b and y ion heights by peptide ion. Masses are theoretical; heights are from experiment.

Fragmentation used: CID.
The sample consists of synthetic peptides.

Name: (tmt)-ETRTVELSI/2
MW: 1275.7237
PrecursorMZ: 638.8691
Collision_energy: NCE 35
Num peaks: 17
219.134 5 y2
332.218 1 y3
359.213 20 b1
409.243 9 y7++
459.766 21 y8++
473.264 100 b6++
529.806 47 b7++
560.329 7 y5
573.322 45 b8++
616.362 9 b3
717.409 1 b4
816.478 3 b5
817.478 4 y7
918.525 20 y8
945.520 12 b6
1058.604 8 b7
1145.636 2 b8

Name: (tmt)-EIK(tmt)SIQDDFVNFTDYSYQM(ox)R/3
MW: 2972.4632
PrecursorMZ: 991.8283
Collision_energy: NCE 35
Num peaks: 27
458.797 4 b4++
515.339 8 b5++
579.368 8 b6++
636.882 44 b7++
694.395 100 b8++
700.308 8 y5
767.930 44 b9++
817.464 56 b10++
863.372 32 y6
874.485 28 b11++
916.587 12 b4
948.019 28 b12++
972.907 40 y15++
978.399 12 y7
1056.057 44 b14++
1079.446 20 y8
1137.588 16 b15++
1181.104 12 b16++
1226.515 12 y9
1308.136 4 y19++
1326.665 8 b18++
1340.558 24 y10
1400.183 8 b19++
1439.626 4 y11
1586.694 16 y12
1633.920 4 b10
1701.721 8 y13

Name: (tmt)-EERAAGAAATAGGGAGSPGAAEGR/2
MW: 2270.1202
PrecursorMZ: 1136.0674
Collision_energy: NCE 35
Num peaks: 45
488.255 3 b2
560.279 2 y6
644.357 4 b3
657.331 11 y7
671.849 2 b13++
715.394 2 b4
744.363 2 y8
786.431 3 b5
801.385 3 y9
807.905 2 b17++
843.452 2 b6
872.422 2 y10
884.942 2 b19++
892.443 35 y22++
914.489 3 b7
920.461 4 b20++
929.444 6 y11
955.980 6 b21++
956.965 100 y23++
985.526 2 b8
986.465 4 y12
1020.501 8 b22++
1043.486 7 y13
1049.012 9 b23++
1056.564 6 b9
1114.524 18 y14
1157.611 2 b10
1215.571 5 y15
1228.648 5 b11
1285.670 3 b12
1286.608 7 y16
1342.691 7 b13
1357.646 7 y17
1399.713 3 b14
1428.683 4 y18
1470.750 6 b15
1485.704 9 y19
1527.771 4 b16
1556.741 8 y20
1614.803 13 b17
1627.778 12 y21
1711.856 1 b18
1768.878 1 b19
1839.915 2 b20
1910.952 2 b21

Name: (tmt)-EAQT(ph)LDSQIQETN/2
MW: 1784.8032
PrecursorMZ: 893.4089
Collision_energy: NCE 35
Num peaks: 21
359.213 13 b1
363.151 8 y3
430.250 7 b2
491.210 22 y4
558.308 16 b3
604.294 33 y5
732.352 21 y6
739.323 17 b4
819.384 67 y7
852.407 100 b5
934.411 45 y8
967.434 68 b6
1047.495 4 y9
1054.466 13 b7
1182.524 38 b8
1228.509 8 y10
1295.608 79 b9
1356.568 3 y11
1423.667 34 b10
1427.605 12 y12
1552.709 20 b11

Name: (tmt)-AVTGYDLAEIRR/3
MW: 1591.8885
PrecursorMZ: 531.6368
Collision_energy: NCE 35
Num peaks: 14
175.119 14 y1
222.656 10 y3++
379.238 100 y6++
400.276 5 b2
436.751 5 y7++
444.304 5 y3
501.323 14 b3
558.345 14 b4
573.347 5 y4
644.384 5 y5
709.896 43 b11++
721.408 5 b5
836.435 52 b6
1149.599 5 b9

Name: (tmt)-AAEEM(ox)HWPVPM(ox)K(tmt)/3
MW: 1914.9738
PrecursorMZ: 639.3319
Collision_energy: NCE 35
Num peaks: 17
310.686 12 y3++
376.276 3 y1
408.746 5 y5++
457.716 42 b6++
501.786 18 y6++
550.755 100 b7++
570.315 1 y7++
599.282 9 b8++
620.364 34 y3
630.330 5 b4
648.816 13 b9++
719.432 3 y4
777.365 7 b5
816.485 64 y5
914.424 16 b6
1002.564 3 y6
1100.503 4 b7

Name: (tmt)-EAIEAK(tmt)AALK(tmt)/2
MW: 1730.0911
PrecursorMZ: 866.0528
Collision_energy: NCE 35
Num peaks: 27
359.213 27 b1
376.276 64 y1
430.250 40 b2
489.360 37 y2
494.850 9 y5++
530.368 30 y6++
543.334 36 b3
550.839 11 b6++
560.397 28 y3
586.358 14 b7++
594.889 14 y7++
621.877 28 b8++
631.434 48 y4
651.431 8 y8++
672.377 54 b4
678.419 22 b9++
686.950 100 y9++
743.414 27 b5
988.692 33 y5
1059.729 53 y6
1100.672 47 b6
1171.709 42 b7
1188.772 56 y7
1242.746 39 b8
1301.856 16 y8
1355.830 56 b9
1372.893 35 y9

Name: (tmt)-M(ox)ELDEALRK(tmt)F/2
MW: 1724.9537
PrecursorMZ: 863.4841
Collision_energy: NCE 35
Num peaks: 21
377.206 2 b1
432.287 2 y5++
496.808 16 y6++
506.248 9 b2
523.344 11 y2
554.322 2 y7++
602.316 2 b8++
610.864 19 y8++
619.332 8 b3
675.385 7 y9++
679.445 15 y3
734.359 49 b4
780.945 33 b9++
792.529 6 y4
934.439 2 b6
992.609 100 y6
1047.523 3 b7
1107.636 7 y7
1203.624 5 b8
1220.720 12 y8
1349.763 7 y9

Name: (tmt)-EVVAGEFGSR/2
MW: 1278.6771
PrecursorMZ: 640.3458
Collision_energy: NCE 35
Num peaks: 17
262.151 1 y2
319.172 2 y3
359.213 39 b1
458.281 33 b2
466.241 100 y4
557.350 36 b3
595.283 3 y5
628.387 25 b4
652.305 14 y6
685.408 15 b5
723.342 31 y7
814.451 100 b6
822.410 43 y8
921.479 51 y9
961.519 19 b7
1018.541 10 b8
1105.573 12 b9

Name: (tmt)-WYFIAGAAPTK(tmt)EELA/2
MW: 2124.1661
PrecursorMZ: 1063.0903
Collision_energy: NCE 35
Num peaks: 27
416.250 16 b1
579.313 29 b2
579.832 7 y9++
608.343 2 y10++
643.861 1 y11++
726.381 66 b3
773.938 5 y13++
818.482 12 y5
832.982 13 b11++
839.465 70 b4
897.503 34 b12++
910.502 63 b5
919.530 6 y6
962.024 66 b13++
967.524 42 b6
1016.583 100 y7
1018.567 97 b14++
1038.561 51 b7
1087.620 46 y8
1109.598 62 b8
1158.657 18 y9
1215.678 70 y10
1286.715 70 y11
1307.699 3 b10
1399.799 25 y12
1546.868 20 y13
1709.931 13 y14